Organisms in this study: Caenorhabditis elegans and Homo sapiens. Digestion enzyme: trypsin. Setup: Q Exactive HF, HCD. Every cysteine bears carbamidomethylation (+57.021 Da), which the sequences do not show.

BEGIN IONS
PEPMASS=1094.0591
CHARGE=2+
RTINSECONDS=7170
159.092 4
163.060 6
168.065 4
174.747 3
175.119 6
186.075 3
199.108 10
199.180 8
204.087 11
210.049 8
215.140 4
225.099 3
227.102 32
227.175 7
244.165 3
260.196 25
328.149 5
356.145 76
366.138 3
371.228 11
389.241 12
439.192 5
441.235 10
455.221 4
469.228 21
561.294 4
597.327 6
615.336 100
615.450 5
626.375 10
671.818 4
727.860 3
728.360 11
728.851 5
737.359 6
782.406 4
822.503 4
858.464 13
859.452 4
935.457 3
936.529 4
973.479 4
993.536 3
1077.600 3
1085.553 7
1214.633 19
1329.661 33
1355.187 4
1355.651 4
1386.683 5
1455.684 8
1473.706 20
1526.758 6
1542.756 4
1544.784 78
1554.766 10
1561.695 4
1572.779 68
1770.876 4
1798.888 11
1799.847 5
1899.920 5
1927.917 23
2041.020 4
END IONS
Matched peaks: 159.09 imm W, 199.11 PE-CO internal, 199.18 a2, 227.10 PE internal, 227.18 b2, 260.20 y2, 356.15 PEE internal, 371.23 y3-H2O, 389.24 y3, 469.23 PEEI internal, 597.33 y5-H2O, 615.34 y5, 626.38 b5, 728.36 b13-H2O²⁺, 728.85 b13-NH3²⁺, 737.36 b13²⁺, 822.50 b7, 858.46 y8, 936.53 b8, 973.48 y9, 1085.55 precursor-NH3²⁺, 1214.63 b10, 1329.66 b11, 1386.68 b12, 1455.68 b13-H2O, 1473.71 b13, 1544.78 a14, 1554.77 b14-H2O, 1572.78 b14, 1770.88 a16, 1798.89 b16, 1899.92 a17, 1927.92 b17, 2041.02 b18
Top hit: LIGWRPVNYDDGSVPEEIK
Confidence: firm
Alternatives: none close
Modifications: none; Formula: C99H151N25O31; Calculated mass: 2186.1008 Da; Precursor error: +1.3 ppm; Bond coverage: 12 of 18; Organism: Caenorhabditis elegans; Residues whose order the peaks leave open: G3-R5, P6-V7, Y9-D10, P15-E16